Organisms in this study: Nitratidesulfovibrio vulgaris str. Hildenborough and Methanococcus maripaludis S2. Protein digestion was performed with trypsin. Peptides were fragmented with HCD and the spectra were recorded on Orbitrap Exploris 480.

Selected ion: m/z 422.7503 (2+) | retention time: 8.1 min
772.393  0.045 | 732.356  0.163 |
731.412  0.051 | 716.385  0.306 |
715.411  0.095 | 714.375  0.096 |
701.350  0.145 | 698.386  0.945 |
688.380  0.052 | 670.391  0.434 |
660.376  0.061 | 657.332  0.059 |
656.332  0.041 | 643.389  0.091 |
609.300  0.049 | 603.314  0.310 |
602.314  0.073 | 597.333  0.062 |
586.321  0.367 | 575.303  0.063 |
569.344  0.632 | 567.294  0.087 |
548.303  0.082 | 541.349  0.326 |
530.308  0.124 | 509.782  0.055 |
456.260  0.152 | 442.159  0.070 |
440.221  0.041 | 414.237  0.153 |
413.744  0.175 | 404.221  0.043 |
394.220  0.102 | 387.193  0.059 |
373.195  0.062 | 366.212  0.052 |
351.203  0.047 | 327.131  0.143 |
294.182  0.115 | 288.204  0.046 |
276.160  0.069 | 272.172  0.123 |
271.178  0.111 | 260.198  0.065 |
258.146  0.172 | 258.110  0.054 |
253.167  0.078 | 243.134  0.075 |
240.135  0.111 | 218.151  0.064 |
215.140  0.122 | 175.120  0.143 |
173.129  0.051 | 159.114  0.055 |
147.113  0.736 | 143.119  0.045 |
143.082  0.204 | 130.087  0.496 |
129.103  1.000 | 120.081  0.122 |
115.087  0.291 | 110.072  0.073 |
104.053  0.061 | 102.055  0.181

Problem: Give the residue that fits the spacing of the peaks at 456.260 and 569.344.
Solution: Gap 113.084: leucine or isoleucine (L/I), residue mass 113.084.

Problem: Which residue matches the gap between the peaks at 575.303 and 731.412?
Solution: The difference is 156.109, which corresponds to arginine (R), residue mass 156.101.

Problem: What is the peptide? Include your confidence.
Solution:
* LREGLEK | 98%

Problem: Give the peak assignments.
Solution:
147.11 y1
276.16 y2
575.30 y5
731.41 y6
366.21 y6++
456.26 b4
569.34 b5
698.39 b6
129.10 y1-H2O
130.09 y1-NH3
258.15 y2-H2O
714.38 y6-NH3
253.17 b2-NH3
541.35 a5
670.39 a6
413.74 parent-H2O++
414.24 parent-NH3++
102.06 E immonium
Likely also present: AADPNDIK (2+), giving b2 143.08, b3 258.11, y2 260.20, y5 586.32, y6 701.35, y7 772.39